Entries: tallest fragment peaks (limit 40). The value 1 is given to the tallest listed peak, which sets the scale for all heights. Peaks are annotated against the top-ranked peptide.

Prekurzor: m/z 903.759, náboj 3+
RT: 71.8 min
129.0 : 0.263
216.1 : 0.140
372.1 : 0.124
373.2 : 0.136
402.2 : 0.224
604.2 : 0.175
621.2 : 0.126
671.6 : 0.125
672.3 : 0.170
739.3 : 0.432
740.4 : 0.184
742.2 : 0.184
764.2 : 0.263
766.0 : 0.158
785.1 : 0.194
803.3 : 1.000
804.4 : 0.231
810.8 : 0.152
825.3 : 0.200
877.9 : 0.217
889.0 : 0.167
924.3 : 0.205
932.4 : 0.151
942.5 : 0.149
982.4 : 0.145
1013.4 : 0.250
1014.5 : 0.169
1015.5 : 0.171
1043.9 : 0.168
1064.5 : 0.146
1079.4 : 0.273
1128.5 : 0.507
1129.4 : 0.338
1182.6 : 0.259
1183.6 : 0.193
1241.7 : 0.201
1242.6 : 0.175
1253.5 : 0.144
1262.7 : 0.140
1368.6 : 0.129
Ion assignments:
m/z 803.3: y7
m/z 402.2: y7²⁺
m/z 932.4: y8 +E
m/z 1079.4: y9 +F
m/z 1182.6: y10 +C
m/z 1253.5: y11 +A
m/z 372.1: b3 +AYH
m/z 742.2: b6 +EQL
m/z 942.5: b8 +TV
m/z 1013.4: b9 +A
m/z 1128.5: b10 +D
m/z 1241.7: b11 +I
m/z 621.2: b11²⁺
m/z 672.3: b12²⁺ +T
m/z 764.2: b14²⁺ +NA
m/z 129.0: y1-H2O
m/z 825.3: b7-H2O
m/z 924.3: b8-H2O
m/z 804.4: y7 M+1
m/z 1014.5: b9 M+1
m/z 1129.4: b10 M+1
m/z 1183.6: y10 M+1
m/z 1242.6: b11 M+1
Sequence: AYHEQLTVADITNACFEPANQM[Oxidation]VK
Estimated confidence: 99%
Competing matches: none found
PTMs: oxidation on M22; Chemical formula: C117H181N31O39S2; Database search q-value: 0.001; Observed mass: 2708.255 Da; Residues the ladder does not order: A1-H3, E4-L6, T7-V8, P18-K24

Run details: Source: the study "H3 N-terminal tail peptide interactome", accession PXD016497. Species: Xenopus laevis. Recorded for this sample: material: egg extract; extract: biotinylated H3.3 N-terminal tail peptide pull-down, streptavidin beads. For digestion, trypsin was used. Measured on Orbitrap Fusion (HCD). MS2 resolution: low (0.5 m/z tolerance).